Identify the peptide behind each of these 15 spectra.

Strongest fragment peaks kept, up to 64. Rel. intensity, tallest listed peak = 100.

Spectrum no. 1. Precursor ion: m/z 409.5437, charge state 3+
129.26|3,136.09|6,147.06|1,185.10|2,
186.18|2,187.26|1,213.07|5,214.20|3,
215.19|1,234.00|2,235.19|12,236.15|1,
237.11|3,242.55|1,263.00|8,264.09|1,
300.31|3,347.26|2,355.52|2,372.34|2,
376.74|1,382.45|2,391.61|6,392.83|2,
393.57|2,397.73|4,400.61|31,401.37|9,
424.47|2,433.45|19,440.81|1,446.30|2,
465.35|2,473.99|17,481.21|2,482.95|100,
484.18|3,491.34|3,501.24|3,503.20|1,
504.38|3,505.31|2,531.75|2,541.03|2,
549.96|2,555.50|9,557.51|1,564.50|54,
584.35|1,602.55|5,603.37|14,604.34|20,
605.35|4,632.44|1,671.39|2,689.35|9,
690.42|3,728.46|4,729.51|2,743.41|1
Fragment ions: y5^2 300.31; y6 +E 728.46; y7^2 +H 433.45; y8^2 +V 482.95; y9^2 +Y 564.50; b2 +VY 263.00; b8^2 491.34; a2 235.19; y8-H2O^2 or y8-NH3^2 473.99; y9-H2O^2 or y9-NH3^2 555.50; Y immonium 136.09; y6 M+1 729.51
Interpretation: VYVHEDHTVK [99%]
Calculated monoisotopic mass: 1225.6091 Da; Share of listed intensity explained: 57%; Bond coverage: 6 of 9; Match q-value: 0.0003; Order taken from the database: D6-T8, V9-K10

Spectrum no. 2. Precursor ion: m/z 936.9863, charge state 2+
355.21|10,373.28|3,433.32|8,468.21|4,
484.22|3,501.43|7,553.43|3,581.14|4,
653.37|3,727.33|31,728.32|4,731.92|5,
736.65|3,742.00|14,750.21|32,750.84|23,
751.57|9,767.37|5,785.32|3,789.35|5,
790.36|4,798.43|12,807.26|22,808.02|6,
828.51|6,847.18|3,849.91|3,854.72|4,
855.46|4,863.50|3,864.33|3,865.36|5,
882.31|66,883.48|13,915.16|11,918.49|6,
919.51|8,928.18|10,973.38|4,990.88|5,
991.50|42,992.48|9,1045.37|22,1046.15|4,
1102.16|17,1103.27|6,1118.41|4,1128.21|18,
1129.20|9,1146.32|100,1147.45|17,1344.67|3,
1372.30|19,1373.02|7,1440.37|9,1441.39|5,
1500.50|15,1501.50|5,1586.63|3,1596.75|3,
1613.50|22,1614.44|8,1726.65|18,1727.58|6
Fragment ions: y3 +LIK 373.28; y4 +Q 501.43; y6 +PE 727.33; y7 +T 828.51; y8 +Y 991.50; y12 1440.37; y13^2 +E 785.32; b5 653.37; b6 +N 767.37; b7 +D 882.31; b8 +Y 1045.37; b9 +T 1146.32; b11 +PE 1372.30; b12 +Q 1500.50; b12^2 750.84; b13 +L 1613.50; b13^2 807.26; b14 +I 1726.65; y3-H2O 355.21; y4-NH3 484.22; y8-H2O 973.38; b6-NH3 750.21; b7-H2O 864.33; b7-NH3 865.36; b9-H2O 1128.21; b13-NH3 1596.75; b13-H2O^2 798.43; a9 1118.41; y6 M+1 728.32; b7 M+1 883.48; y8 M+1 992.48; b9-H2O M+1 1129.20; b9 M+1 1147.45; y12 M+1 1441.39; b12 M+1 1501.50; b13 M+1 1614.44; b14 M+1 1727.58
Interpretation: RFEGYNDYTPEQLIK [99%]
Calculated monoisotopic mass: 1871.9054 Da; Share of listed intensity explained: 78%; Bond coverage: 11 of 14; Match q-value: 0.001; Order taken from the database: R1-F2, G4-Y5, P10-E11

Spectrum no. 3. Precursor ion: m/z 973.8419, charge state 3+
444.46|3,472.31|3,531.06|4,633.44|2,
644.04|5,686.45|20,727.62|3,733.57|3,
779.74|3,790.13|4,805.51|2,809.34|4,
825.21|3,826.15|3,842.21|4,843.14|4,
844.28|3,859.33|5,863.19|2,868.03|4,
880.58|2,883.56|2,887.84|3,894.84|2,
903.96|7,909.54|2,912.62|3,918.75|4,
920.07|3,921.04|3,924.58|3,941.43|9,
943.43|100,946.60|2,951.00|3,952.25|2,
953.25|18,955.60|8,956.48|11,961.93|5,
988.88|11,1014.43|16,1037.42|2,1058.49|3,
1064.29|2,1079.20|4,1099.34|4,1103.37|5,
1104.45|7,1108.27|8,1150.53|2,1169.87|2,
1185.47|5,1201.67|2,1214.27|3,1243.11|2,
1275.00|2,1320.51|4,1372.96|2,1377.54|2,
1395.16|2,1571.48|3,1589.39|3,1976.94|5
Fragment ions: y8 943.43; y8^2 472.31; y9 +A 1014.43; b11 1108.27; b13 +VI 1320.51; b17^2 903.96; b18^2 +V 953.25; b19 +A 1976.94; b19^2 988.88; b20^2 +P 1037.42; b23^2 +PQA 1185.47
Interpretation: AAVAWEAAKPLVIEEVEVAPPQAM[Oxidation]EVR [90%]
Calculated monoisotopic mass: 2918.5212 Da; Share of listed intensity explained: 47%; Bond coverage: 7 of 26; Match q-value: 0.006; Order taken from the database: A1-L11, V12-I13, E14-E17, P21-A23, M24-R27

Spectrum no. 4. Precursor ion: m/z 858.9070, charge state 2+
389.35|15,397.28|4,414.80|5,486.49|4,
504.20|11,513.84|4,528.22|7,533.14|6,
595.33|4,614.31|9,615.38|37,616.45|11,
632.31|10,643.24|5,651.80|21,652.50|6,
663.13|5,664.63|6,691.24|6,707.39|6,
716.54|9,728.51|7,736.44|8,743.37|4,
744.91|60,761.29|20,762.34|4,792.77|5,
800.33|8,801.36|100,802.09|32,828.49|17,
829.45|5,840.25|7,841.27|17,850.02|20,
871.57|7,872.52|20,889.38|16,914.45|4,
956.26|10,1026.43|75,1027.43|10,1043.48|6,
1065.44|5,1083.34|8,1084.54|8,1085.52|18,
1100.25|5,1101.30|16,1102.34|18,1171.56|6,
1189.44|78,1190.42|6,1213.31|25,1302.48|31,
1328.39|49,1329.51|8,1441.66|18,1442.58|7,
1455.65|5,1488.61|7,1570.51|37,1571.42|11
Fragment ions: y3 +LEK 389.35; y4 +D 504.20; y5 +Q 632.31; y6 +E 761.29; y7 +Q 889.38; y8 +H 1026.43; y8^2 513.84; y9 +Y 1189.44; y9^2 595.33; y10 +I 1302.48; y10^2 651.80; y11^2 +E 716.54; y12 +G 1488.61; y12^2 744.91; y13^2 +I 801.36; b5 528.22; b6 +Y 691.24; b7 +H 828.49; b8 +Q 956.26; b9 +E 1085.52; b10 +Q 1213.31; b11 +D 1328.39; b12 +L 1441.66; b13 +E 1570.51; y5-H2O 614.31; y6-H2O 743.37; y9-H2O 1171.56; b4-H2O 397.28; a6 663.13; a7 800.33; parent-H2O^2 850.02; y6 M+1 762.34; b7 M+1 829.45; y8 M+1 1027.43; y9 M+1 1190.42; b11 M+1 1329.51; b12 M+1 1442.58; b13 M+1 1571.42
Interpretation: DIGEIYHQEQDLEK [99%]
Calculated monoisotopic mass: 1715.8002 Da; Share of listed intensity explained: 74%; Bond coverage: 13 of 13; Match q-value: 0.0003; Order taken from the database: none

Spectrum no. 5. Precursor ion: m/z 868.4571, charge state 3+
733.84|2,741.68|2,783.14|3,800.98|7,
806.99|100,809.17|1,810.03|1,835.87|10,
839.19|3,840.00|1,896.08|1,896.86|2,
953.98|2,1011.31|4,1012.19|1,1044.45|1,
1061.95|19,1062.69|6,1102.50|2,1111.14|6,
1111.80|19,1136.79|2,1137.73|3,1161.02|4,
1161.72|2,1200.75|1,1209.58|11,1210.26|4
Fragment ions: y14^2 783.14; y18^2 1011.31; y19^2 +T 1061.95; y20^2 +V 1111.14; y22^2 +PV 1209.58; y23^3 +S 835.87
Interpretation: VSPVVTDDLLVHAAGNREHFDALK [90%]
Calculated monoisotopic mass: 2602.3503 Da; Share of listed intensity explained: 24%; Bond coverage: 6 of 23; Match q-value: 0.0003; Order taken from the database: P3-V4, D7-L10, V11-K24

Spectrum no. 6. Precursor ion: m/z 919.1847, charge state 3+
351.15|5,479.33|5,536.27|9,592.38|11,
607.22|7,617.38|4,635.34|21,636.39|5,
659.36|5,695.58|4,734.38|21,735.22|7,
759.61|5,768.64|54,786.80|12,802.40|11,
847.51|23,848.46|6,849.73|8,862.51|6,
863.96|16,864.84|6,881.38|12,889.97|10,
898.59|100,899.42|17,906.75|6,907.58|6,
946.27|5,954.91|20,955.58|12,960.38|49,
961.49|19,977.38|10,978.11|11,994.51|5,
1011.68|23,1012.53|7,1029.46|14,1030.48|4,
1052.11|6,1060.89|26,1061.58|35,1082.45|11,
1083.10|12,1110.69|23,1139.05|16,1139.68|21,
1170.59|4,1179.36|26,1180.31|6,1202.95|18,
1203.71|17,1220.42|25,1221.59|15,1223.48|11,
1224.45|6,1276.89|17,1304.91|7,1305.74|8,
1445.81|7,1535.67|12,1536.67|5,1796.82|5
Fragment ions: y3 +FGK 351.15; y4 +Q 479.33; y5 +L 592.38; y7 +PI 802.40; y9 +IN 1029.46; y11 +GH 1223.48; y14 +PSQ 1535.67; y14^2 768.64; y15^2 +Y 849.73; y16^2 +P 898.59; y17^2 +L 954.91; y18^2 +L 1011.68; y19^2 +V 1061.58; y20^2 +V 1110.69; y21^2 +H 1179.36; y25^3 881.38; b7 536.27; b8 +V 635.34; b9 +V 734.38; b10 +L 847.51; b11 +L 960.38; b13 +PY 1220.42; b14^2 +P 659.36; b18^2 863.96; b20^2 +IN 977.38; b22^2 +PI 1082.45; b23^2 +L 1139.05; b24^2 +Q 1202.95; b25^2 +F 1276.89; y19-H2O^2 1052.11; b8-H2O 617.38; a8 607.22; y16-NH3^2 or y16-H2O^2 889.97; b8 M+1 636.39; b9 M+1 735.22; b10 M+1 848.46; b11 M+1 961.49; y9 M+1 1030.48; b13 M+1 1221.59; y11 M+1 1224.45; y14 M+1 1536.67
Interpretation: GGGGGIHVVLLPYPSQGHINPILQFGK [99%]
Calculated monoisotopic mass: 2754.4970 Da; Share of listed intensity explained: 76%; Bond coverage: 17 of 26; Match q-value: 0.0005; Order taken from the database: G3-I6, S15-Q16, G17-H18, I19-N20, P21-I22, G26-K27

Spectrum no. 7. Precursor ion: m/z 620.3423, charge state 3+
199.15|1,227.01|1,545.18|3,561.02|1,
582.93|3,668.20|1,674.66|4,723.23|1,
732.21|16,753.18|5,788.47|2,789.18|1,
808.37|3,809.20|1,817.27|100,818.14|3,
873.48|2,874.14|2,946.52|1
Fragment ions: y11^2 674.66; y12^2 +D 732.21; y14^2 +GI 817.27; y14^3 545.18; y15^2 +I 873.48; y15^3 582.93
Interpretation: IIGIDLNANRFEEARK [90%]
Calculated monoisotopic mass: 1858.0061 Da; Share of listed intensity explained: 84%; Bond coverage: 4 of 15; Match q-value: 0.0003; Order taken from the database: G3-I4, L6-K16

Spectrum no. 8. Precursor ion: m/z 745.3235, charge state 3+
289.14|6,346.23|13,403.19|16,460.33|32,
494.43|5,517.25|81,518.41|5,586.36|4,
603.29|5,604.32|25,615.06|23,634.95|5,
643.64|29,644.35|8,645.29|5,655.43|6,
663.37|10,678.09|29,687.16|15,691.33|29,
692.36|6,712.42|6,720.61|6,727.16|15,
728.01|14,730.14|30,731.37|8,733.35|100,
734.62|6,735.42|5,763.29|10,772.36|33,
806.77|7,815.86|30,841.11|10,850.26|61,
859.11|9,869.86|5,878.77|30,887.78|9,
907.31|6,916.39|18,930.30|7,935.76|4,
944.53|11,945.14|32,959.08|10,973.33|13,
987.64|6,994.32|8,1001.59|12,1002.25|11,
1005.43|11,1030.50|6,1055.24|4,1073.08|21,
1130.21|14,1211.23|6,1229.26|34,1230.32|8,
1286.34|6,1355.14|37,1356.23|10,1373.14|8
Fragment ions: y3 +GGR 289.14; y4 +G 346.23; y5 +G 403.19; y6 +G 460.33; y7 +G 517.25; y8 +S 604.32; y9 +S 691.33; y13 1005.43; b7 644.35; b13 1130.21; b14 +V 1229.26; b14^2 615.06; b15 +G 1286.34; b15^2 643.64; b16^2 +S 687.16; b18^2 +LG 772.36; b19^2 +S 815.86; b21^2 +SG 887.78; b22^2 +G 916.39; b24^2 +GG 973.33; b26^2 +GG 1030.50; y8-H2O 586.36; y13-H2O^2 494.43; y24-H2O^2 959.08; b12-H2O 1055.24; b15-H2O^2 634.95; b18-H2O^2 763.29; b19-H2O^2 806.77; b20-H2O^2 850.26; b21-H2O^2 878.77; b22-H2O^2 907.31; b23^2 or b10 945.14; b11 or b25^2 1002.25; y7 M+1 518.41; y9 M+1 692.36; b14 M+1 1230.32
Interpretation: LDAGGDDDDAGAGVGSLGSSGGGGGGR [99%]
Calculated monoisotopic mass: 2232.9479 Da; Share of listed intensity explained: 62%; Bond coverage: 13 of 26; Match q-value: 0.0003; Order taken from the database: L1-D7, D8-G13, L17-G18

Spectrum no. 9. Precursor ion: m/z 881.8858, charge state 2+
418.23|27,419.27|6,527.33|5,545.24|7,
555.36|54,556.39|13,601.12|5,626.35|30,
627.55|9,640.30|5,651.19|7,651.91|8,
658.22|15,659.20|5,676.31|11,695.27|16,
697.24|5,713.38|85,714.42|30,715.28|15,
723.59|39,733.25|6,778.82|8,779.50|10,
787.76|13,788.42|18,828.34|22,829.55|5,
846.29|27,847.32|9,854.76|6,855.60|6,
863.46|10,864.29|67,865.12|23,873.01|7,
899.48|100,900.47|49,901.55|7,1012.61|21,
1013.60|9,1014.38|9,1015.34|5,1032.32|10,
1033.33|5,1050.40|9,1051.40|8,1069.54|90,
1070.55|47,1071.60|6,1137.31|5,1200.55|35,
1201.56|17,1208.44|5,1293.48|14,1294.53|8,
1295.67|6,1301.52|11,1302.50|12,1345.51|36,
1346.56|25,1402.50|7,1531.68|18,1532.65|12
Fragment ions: y4 418.23; y5 +H 555.36; y6 +A 626.35; y7 +S 713.38; y8 +W 899.48; y9 +I 1012.61; y10 +G 1069.54; y11 +M 1200.55; y11^2 601.12; y12 +T 1301.52; y14^2 +GS 723.59; b9 864.29; b10 +W 1050.40; b12 +SA 1208.44; b13 +H 1345.51; b14 +G 1402.50; b15 +E 1531.68; b6-H2O 545.24; b7-H2O 676.31; b8-H2O 733.25; y7-H2O or y13^2 695.27; parent-H2O^2 873.01; y4 M+1 419.27; y5 M+1 556.39; y7 M+1 714.42; b9 M+1 865.12; y8 M+1 900.47; y9 M+1 1013.60; y10 M+1 1070.55; y11 M+1 1201.56; b13 M+1 1346.56; b15 M+1 1532.65
Interpretation: GMEGSTMGIWSAHGEGR [99%]
Calculated monoisotopic mass: 1761.7563 Da; Share of listed intensity explained: 75%; Bond coverage: 12 of 16; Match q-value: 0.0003; Order taken from the database: G1-E3, G4-S5, G16-R17

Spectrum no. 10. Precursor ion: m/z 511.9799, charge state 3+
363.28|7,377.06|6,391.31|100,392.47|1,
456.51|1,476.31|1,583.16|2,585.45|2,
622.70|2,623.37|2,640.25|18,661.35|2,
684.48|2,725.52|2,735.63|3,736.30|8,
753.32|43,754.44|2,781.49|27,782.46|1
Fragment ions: y5 585.45; y6 +V 684.48; y7 +P 781.49; y7^2 391.31; y12^2 661.35; b5 583.16; b6 +G 640.25; b7 +I 753.32; b7-NH3 736.30; b7 M+1 754.44; y7 M+1 782.46
Interpretation: VLQLEGIPVEPVLK [99%]
Calculated monoisotopic mass: 1532.9178 Da; Share of listed intensity explained: 89%; Bond coverage: 6 of 13; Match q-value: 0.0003; Order taken from the database: V1-L2, Q3-E5, E10-K14

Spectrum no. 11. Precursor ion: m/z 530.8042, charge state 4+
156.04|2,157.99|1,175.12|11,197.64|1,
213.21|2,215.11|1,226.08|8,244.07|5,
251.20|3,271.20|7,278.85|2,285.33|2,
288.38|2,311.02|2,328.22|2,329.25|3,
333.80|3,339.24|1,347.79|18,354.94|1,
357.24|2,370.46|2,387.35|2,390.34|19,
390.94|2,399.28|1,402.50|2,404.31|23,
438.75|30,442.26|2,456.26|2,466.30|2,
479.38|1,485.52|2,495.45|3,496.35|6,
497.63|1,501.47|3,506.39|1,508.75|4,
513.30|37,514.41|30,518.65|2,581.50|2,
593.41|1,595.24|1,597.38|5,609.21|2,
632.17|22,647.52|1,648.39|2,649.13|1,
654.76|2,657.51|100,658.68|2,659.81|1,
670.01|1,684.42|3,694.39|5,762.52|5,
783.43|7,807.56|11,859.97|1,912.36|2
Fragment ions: y9^2 495.45; y12^2 +PVK 657.51; y12^3 438.75; y14^2 +PI 762.52; y14^3 508.75; y17^3 +DRV 632.17; b5 597.38; b6 +P 694.39; b6^2 347.79; b7 +I 807.56; b7^2 404.31; y5-H2O 513.30
Interpretation: LLDRVPIPVKESLEEPSAK [99%]
Calculated monoisotopic mass: 2119.1889 Da; Share of listed intensity explained: 61%; Bond coverage: 5 of 18; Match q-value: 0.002; Order taken from the database: D3-V5, P8-K10, E11-K19

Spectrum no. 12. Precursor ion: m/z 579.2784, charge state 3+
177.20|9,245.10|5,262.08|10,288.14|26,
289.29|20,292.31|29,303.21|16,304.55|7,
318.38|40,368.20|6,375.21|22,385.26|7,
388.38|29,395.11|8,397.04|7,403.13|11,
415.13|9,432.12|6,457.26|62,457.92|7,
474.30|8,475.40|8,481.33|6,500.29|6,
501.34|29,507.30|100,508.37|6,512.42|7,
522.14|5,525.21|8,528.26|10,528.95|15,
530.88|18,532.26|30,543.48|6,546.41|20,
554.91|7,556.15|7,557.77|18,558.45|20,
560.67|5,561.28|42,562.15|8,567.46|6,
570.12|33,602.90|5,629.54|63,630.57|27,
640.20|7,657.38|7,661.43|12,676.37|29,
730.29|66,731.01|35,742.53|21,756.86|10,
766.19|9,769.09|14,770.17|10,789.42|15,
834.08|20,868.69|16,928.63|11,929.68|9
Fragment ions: y5 532.26; y6 +E 661.43; y7 +Q 789.42; y10^2 +SAL 530.88; b6 676.37; b9^2 +SAL 474.30; b11^2 +QE 602.90; y4-H2O 457.26; a3 292.31
Interpretation: FTAQEVSALQEGGNER [90%]
Calculated monoisotopic mass: 1734.8173 Da; Share of listed intensity explained: 18%; Bond coverage: 4 of 15; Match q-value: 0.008; Order taken from the database: F1-V6, S7-L9, G12-R16

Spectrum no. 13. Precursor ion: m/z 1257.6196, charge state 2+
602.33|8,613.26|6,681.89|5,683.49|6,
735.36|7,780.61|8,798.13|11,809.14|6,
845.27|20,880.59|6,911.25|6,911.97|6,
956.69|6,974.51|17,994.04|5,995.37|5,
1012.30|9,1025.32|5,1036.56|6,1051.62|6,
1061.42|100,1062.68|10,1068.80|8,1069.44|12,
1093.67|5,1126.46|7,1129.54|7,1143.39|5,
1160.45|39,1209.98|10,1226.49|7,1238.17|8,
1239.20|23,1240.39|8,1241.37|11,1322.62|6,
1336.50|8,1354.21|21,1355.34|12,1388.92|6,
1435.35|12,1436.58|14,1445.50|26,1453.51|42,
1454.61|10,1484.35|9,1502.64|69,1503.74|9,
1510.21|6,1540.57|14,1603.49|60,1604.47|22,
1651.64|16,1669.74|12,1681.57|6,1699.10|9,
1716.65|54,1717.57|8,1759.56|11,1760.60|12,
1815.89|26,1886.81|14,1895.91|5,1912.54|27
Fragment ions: y6 602.33; y8 +DQ 845.27; y9 +E 974.51; y10 +S 1061.42; y11 +V 1160.45; y14 +GEV 1445.50; y15 +G 1502.64; y16 +T 1603.49; y17 +L 1716.65; y18 +V 1815.89; y19 +A 1886.81; b8 798.13; b9 +L 911.25; b10 +T 1012.30; b11 +G 1069.44; b12 +G 1126.46; b15 +EVV 1453.51; b16 +S 1540.57; b17 +E 1669.74; b19 +DQ 1912.54; y11-NH3 1143.39; y12-H2O 1241.37; b10-NH3 995.37; b14-H2O 1336.50; b15-NH3 1436.58; b17-H2O 1651.64; b19-NH3 1895.91; b15 M+1 1454.61; y15 M+1 1503.74; y16 M+1 1604.47; y17 M+1 1717.57
Interpretation: ANLDDVAVLTGGEVVSEDQGLDLGK [99%]
Calculated monoisotopic mass: 2513.2497 Da; Share of listed intensity explained: 72%; Bond coverage: 12 of 24; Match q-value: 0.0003; Order taken from the database: A1-V6, E13-V14, D18-Q19, G20-K25

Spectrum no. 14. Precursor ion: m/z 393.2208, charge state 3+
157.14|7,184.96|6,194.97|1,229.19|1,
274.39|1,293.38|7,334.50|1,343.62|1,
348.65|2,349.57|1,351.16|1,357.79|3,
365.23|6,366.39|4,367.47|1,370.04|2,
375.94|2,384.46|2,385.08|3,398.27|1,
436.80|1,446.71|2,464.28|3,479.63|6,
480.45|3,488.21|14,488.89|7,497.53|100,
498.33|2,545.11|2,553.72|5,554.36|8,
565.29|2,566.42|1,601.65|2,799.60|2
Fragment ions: y3 +FAK 365.23; y4 +V 464.28; y5 +T 565.29; y9^2 497.53; y10^2 +L 553.72; b7^2 357.79; y9-H2O^2 488.21; a2 157.14
Interpretation: ALGHSFTVFAK [99%]
Calculated monoisotopic mass: 1176.6291 Da; Share of listed intensity explained: 65%; Bond coverage: 5 of 10; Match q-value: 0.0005; Order taken from the database: G3-F6, F9-K11

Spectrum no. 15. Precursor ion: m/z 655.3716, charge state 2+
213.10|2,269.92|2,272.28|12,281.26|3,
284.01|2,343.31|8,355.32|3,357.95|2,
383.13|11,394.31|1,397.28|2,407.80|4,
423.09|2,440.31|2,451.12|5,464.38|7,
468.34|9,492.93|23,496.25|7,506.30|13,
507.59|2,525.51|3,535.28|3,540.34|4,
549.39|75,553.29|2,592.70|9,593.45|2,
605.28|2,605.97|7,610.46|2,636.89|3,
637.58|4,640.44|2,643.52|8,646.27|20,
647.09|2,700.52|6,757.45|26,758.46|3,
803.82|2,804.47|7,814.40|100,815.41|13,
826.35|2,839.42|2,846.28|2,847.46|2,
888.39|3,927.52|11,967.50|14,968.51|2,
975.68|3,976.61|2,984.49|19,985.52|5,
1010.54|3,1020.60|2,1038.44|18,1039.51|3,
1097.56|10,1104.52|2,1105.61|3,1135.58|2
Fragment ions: y2 +PR 272.28; y3 +A 343.31; y4 +Y 506.30; y5 +H 643.52; y6 +G 700.52; y7 +G 757.45; y8 +G 814.40; y8^2 407.80; y9 +I 927.52; y9^2 464.38; y10 +G 984.49; y10^2 492.93; y11 +L 1097.56; y11^2 549.39; y12^2 +L 605.97; b4 383.13; b5 +I 496.25; b6 +G 553.29; b7 +G 610.46; b9 +GH 804.47; b10 +Y 967.50; b11 +A 1038.44; b6-H2O 535.28; a4 355.32; a5 468.34; a11 1010.54; parent-H2O^2 646.27; y7 M+1 758.46; y8 M+1 815.41; b10 M+1 968.51; y10 M+1 985.52; b11 M+1 1039.51
Interpretation: VLLGIGGGHYAPR [99%]
Calculated monoisotopic mass: 1308.7303 Da; Share of listed intensity explained: 85%; Bond coverage: 11 of 12; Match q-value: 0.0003; Order taken from the database: P12-R13

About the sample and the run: Organism: Oryza sativa. Enzyme: trypsin. Which instrument? LTQ Orbitrap. Fragment m/z values are accurate only to about 0.5.